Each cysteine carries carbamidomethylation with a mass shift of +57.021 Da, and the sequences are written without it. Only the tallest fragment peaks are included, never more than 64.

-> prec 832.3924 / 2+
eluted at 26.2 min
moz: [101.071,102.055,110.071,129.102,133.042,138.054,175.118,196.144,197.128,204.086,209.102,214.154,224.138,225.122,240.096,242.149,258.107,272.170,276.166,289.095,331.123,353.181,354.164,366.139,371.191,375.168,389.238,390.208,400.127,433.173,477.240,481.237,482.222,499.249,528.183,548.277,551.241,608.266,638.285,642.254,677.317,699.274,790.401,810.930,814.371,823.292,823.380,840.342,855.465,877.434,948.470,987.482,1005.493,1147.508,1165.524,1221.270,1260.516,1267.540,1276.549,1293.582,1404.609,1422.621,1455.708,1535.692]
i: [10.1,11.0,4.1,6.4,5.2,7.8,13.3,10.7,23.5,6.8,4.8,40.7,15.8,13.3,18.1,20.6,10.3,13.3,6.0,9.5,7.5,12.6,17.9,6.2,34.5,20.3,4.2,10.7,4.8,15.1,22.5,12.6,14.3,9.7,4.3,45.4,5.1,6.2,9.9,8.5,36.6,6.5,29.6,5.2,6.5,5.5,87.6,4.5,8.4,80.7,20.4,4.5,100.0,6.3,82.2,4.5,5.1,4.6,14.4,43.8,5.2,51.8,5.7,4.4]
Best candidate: QLEQCGASLEASNTR, probability 99%
Formula: C65H110N22O27S | Precursor mass error: +4.3 ppm | Precursor neutral mass: 1662.770 Da | Order taken from the database: Q1-L2
Fragment assignments:
| m/z | ion |
|---|---|
| 1005.493 | y10+ |
| 823.380 | precursor-H2O++ |
| 1165.524 | y11+ |
| 877.434 | y8+ |
| 1422.621 | y13+ |
| 548.277 | y5+ |
| 1293.582 | y12+ |
| 214.154 | a2+ |
| 677.317 | y6+ |
| 371.191 | b3+ |
| 790.401 | y7+ |
| 477.240 | y4+ |
| 242.149 | b2+ |
| 948.470 | y9+ |
| 240.096 | internal EQ-H2O |
| 354.164 | b3-NH3+ |
| 224.138 | b2-H2O+ |
| 1276.549 | y12-NH3+ |
| 482.222 | b4-NH3+ |
| 175.118 | y1+ |
| 225.122 | b2-NH3+ |
| 353.181 | b3-H2O+ |
| 481.237 | b4-H2O+ |
| 102.055 | imm. E |
| 390.208 | y3+ |
| 258.107 | internal EQ |
| 101.071 | a1+ |
| 638.285 | y12-H2O++ |
| 499.249 | b4+ |
| 289.095 | internal QC |
| 642.254 | b5-NH3+ |
| 699.274 | b6-NH3+ |
| 1147.508 | y11-H2O+ |
| 276.166 | y2+ |
| 133.042 | imm. C(cam) |
| 1404.609 | y13-H2O+ |
| 987.482 | y10-H2O+ |

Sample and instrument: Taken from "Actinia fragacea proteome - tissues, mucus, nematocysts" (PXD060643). The sample originates from Actinia fragacea. The sample: material: nematocysts; extract: SDT buffer protein extract, trypsin digest. The protein sample was treated with trypsin for digestion. The instrument was Q Exactive HF.